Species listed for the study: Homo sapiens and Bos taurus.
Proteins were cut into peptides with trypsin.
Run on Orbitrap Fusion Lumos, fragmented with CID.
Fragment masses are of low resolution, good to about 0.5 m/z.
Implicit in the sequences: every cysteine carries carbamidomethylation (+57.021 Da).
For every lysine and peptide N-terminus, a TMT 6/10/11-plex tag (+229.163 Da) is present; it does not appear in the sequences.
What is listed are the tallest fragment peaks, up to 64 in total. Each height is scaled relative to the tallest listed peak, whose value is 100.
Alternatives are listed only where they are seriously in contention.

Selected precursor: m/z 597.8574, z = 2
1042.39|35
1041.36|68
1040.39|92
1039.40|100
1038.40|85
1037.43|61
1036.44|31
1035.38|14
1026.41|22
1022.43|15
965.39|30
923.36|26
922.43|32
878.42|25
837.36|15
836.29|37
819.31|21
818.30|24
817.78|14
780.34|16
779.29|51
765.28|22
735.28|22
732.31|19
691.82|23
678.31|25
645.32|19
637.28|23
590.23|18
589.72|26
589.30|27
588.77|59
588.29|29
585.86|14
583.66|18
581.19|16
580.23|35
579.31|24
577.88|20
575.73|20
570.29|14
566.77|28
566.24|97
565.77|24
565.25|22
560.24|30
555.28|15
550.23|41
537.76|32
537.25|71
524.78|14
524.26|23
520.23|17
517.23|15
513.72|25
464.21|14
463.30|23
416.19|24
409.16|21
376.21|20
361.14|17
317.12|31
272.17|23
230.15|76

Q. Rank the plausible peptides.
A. SVTQSSK, highly likely, 95%

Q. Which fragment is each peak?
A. 317.12 -> b1 | 376.21 -> y1 | 416.19 -> b2 | 463.30 -> y2 | 517.23 -> b3 | 550.23 -> y3 | 588.77 -> prec-H2O(2+) | 645.32 -> b4 | 678.31 -> y4 | 732.31 -> b5 | 779.29 -> y5 | 780.34 -> y5 iso1 | 878.42 -> y6